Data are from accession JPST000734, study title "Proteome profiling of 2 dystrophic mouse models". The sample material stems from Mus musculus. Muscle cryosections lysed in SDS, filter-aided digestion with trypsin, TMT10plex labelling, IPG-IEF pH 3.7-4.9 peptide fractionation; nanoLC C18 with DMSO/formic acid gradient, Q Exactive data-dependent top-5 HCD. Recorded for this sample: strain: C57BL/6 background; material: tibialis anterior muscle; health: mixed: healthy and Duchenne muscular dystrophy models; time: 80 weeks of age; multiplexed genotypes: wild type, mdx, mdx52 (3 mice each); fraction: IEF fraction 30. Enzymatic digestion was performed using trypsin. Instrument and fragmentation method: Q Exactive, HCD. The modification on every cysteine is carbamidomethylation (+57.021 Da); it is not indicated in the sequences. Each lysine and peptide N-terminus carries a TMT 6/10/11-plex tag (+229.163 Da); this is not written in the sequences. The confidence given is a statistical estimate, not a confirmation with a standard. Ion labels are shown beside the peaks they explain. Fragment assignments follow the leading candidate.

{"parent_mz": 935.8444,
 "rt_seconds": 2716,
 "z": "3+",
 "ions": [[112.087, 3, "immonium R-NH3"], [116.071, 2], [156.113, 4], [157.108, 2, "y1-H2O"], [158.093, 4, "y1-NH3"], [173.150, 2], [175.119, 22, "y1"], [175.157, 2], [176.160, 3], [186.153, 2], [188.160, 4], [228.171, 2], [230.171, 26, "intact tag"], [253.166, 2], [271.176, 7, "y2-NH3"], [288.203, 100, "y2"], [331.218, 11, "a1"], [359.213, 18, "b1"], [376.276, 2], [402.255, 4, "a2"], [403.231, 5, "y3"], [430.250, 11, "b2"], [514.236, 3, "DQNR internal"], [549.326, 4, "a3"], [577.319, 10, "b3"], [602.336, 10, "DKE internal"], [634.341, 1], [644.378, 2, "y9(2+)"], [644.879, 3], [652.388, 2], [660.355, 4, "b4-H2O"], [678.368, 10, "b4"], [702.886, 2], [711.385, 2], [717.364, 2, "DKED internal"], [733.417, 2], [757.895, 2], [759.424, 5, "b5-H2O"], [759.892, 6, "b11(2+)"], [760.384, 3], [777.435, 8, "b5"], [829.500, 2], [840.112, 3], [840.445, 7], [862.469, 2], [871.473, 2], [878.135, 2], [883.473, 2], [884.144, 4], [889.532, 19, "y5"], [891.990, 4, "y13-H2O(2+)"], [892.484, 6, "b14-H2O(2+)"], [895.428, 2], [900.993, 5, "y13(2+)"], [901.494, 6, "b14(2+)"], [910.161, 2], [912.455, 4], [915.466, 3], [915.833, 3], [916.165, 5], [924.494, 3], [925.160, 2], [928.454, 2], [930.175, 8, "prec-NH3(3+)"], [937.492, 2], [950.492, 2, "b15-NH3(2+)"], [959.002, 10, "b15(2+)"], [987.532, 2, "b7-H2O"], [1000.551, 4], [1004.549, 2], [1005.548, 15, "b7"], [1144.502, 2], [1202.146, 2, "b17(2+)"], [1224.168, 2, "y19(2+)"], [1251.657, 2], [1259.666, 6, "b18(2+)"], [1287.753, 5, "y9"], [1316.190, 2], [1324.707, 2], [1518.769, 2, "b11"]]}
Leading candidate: EAFTVIDQNRDGIIDKEDLR (confidence 0.99)
PTMs: only the fixed ones
Formula: C116[13C]8H203N31[15N]2O40
Intensity explained: 77%
Backbone bonds with an ion: 12 of 19
Precursor neutral mass: 2804.511 Da